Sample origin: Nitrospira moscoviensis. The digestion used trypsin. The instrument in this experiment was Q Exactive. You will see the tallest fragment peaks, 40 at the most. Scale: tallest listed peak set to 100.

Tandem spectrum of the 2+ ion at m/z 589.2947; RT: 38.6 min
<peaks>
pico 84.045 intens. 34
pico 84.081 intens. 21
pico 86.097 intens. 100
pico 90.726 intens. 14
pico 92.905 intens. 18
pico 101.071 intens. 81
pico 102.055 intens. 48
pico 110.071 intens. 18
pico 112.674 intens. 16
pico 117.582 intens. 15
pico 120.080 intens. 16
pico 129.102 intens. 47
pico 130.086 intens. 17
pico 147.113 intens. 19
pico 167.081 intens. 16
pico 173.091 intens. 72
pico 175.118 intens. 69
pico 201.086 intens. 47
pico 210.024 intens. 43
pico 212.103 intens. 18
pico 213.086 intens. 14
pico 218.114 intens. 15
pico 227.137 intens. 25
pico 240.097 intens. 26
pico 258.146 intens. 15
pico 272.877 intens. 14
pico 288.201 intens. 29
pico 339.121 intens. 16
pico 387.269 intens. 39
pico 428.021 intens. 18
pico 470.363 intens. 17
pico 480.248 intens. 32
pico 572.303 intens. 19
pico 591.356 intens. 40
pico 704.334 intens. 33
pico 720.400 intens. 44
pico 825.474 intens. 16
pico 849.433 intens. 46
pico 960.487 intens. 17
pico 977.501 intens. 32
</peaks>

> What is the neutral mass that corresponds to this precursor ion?
Evaluating 2 × (m/z − 1.00728) gives 1176.575 Da.

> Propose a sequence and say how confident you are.
AEQEQ(deam)GFVIR (99%)

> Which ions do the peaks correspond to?
175.118 y1, 288.201 y2, 387.269 y3, 591.356 y5, 720.400 y6, 977.501 y8, 201.086 b2, 480.248 y8-18(2+), 173.091 a2, 84.045 E-18 immonium, 86.097 L/I immonium, 101.071 Q immonium, 102.055 E immonium, 120.080 F immonium